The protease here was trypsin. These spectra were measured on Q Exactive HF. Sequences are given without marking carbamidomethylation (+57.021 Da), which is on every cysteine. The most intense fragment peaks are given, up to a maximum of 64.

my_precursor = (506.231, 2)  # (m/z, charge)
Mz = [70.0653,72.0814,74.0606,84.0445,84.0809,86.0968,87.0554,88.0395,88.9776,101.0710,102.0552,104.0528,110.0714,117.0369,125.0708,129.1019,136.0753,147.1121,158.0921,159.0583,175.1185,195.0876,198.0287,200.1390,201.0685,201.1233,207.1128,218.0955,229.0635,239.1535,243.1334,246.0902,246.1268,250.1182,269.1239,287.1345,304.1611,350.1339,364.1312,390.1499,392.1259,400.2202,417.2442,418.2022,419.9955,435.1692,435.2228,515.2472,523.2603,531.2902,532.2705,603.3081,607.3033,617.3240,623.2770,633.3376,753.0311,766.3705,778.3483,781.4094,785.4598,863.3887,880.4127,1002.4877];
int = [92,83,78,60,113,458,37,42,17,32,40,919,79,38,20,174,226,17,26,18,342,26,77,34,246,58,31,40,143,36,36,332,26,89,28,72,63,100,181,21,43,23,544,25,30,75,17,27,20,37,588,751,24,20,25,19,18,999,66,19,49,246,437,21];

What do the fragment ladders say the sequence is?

Precursor neutral mass is 1010.447 Da (m/z 506.231, charge state 2+).

y series, read from the C-terminus, starting from water plus a proton (19.018):
y1 175.1185: +156.1007 = R
y2 304.1611: +129.0426 = E
y3 417.2442: +113.0831 = L/I
y4 532.2705: +115.0263 = D
y5 603.3081: +71.0376 = A
y6 766.3705: +163.0624 = Y
y7 880.4127: +114.0422 = N
Remainder from the last y ion to MH+: 131.04 = M

Record: peptide MNYADIER, matched; mass 1010.449 Da, calculated. Telling L from I takes more than these masses.

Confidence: near certain, 99%
Fragment ions:
- 84.0445: imm(E-H2O)
- 86.0968: imm(L/I)
- 87.0554: imm(N)
- 88.0395: imm(D)
- 102.0552: imm(E)
- 104.0528: imm(M)
- 136.0753: imm(Y)
- 158.0921: y1-NH3
- 175.1185: y1
- 218.0955: a2
- 229.0635: b2-NH3
- 243.1334: IE internal
- 246.0902: b2
- 287.1345: y2-NH3
- 304.1611: y2
- 350.1339: YAD internal
- 392.1259: b3-NH3
- 400.2202: y3-NH3
- 417.2442: y3
- 515.2472: y4-NH3
- 532.2705: y4
- 603.3081: y5
- 766.3705: y6
- 863.3887: y7-NH3
- 880.4127: y7
Likely co-fragmented peptide: GHTNITISCLQDR, charge 3, m/z 505.58; its peaks: b2 195.0876, y3 418.2022, b5 523.2603, y4 531.2902, y6 778.3483